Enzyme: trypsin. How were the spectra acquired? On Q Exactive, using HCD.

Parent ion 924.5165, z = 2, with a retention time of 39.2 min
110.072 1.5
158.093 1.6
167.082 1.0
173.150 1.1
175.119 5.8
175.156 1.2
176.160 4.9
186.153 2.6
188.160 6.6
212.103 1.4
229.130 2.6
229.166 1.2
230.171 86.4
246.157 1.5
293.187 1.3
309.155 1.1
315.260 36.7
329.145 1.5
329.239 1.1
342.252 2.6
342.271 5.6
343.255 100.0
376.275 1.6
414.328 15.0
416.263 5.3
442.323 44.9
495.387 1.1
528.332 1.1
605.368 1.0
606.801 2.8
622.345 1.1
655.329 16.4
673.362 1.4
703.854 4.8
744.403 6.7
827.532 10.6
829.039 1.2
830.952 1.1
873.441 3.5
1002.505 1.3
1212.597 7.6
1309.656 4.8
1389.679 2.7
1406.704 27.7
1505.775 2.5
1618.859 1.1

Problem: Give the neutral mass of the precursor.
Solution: 1847.018 Da, which is the difference m/z − 1.00728 multiplied by 2.

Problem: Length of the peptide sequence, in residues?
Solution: The peptide has 15 residues.

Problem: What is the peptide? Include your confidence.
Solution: [TMT6plex]-LVPPPNQEAQEAVAR, 0.99

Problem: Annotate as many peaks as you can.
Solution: [(175.119, "y1"), (246.157, "y2"), (416.263, "y4"), (673.362, "y6"), (744.403, "y7"), (873.441, "y8"), (1212.597, "y11"), (606.801, "y11²⁺"), (1309.656, "y12"), (655.329, "y12²⁺"), (1406.704, "y13"), (703.854, "y13²⁺"), (1505.775, "y14"), (343.255, "b1"), (442.323, "b2"), (158.093, "y1-NH3"), (229.130, "y2-NH3"), (1389.679, "y13-NH3"), (315.260, "a1"), (414.328, "a2"), (212.103, "int. PN"), (309.155, "int. PPN"), (329.145, "int. QEA"), (230.171, "cleaved tag")]

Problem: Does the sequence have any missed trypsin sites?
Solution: No, none.

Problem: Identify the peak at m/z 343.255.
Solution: For m/z 343.255, the assignment is b1: the first residue (L), charge 1+.

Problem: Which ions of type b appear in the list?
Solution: b1 and b2.

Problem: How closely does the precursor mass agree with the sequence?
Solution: The m/z should be 924.5125 in theory, so the error is +4.4 ppm.